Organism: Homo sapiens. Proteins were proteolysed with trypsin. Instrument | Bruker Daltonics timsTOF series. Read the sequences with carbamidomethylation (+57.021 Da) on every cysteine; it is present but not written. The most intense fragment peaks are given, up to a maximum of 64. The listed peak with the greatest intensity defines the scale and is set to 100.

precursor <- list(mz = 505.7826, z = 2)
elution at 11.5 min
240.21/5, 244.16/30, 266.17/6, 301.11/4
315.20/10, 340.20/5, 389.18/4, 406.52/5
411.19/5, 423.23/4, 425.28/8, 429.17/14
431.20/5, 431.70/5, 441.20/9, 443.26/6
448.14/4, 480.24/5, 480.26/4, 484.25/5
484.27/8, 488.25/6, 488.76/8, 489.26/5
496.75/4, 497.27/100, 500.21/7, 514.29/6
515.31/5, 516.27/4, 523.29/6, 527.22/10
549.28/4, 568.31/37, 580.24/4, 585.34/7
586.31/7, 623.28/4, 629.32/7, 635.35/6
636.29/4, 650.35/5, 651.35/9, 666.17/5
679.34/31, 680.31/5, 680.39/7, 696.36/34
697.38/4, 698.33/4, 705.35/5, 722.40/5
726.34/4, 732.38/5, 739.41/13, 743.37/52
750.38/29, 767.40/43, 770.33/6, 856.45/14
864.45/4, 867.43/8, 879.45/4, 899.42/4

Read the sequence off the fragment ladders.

The 2+ precursor at m/z 505.7826 corresponds to a neutral mass of 1009.551 Da.

y ladder as read from the C-terminus, with water plus a proton (19.018) as the base:
y2 244.16: +225.14 = a gap that fits K + P (order open)
y3 315.20: +71.04 = A
y4 443.26: +128.06 = Q
y5 514.29: +71.03 = A
y6 629.32: +115.03 = D
y7 743.37: +114.05 = N
y8 856.45: +113.08 = L/I
What remains between the final y ion and the whole peptide (MH+)? 154.11 = K with the terminal +26.02

b series, reading in from the N-terminus, initial value a proton (1.007):
b? 497.27: +496.26 = a stretch of undetermined residues
b? 568.31: +71.04 = A
b? 696.36: +128.05 = Q
b? 767.40: +71.04 = A
b? 864.45: +97.05 = P
From the end of the b ladder to the whole peptide (MH+, less water): 128.10 = K

The matching sequence is [Delta:H(2)C(2)]-KLNDAQAPK, which has a calculated mass of 1009.556 Da. Caveat: nothing in these steps tells L from I.

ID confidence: strong
Assigned peaks: 497.27 is b4, 743.37 is y7, 767.40 is b7, 568.31 is b5, 696.36 is b6, 679.34 is b6-NH3, 244.16 is y2, 750.38 is b7-NH3, 429.17 is NDAQ internal, 856.45 is y8, 739.41 is a7, 315.20 is y3, 629.32 is y6, 443.26 is y4, 514.29 is y5, 240.21 is a2, 726.34 is y7-NH3, 864.45 is b8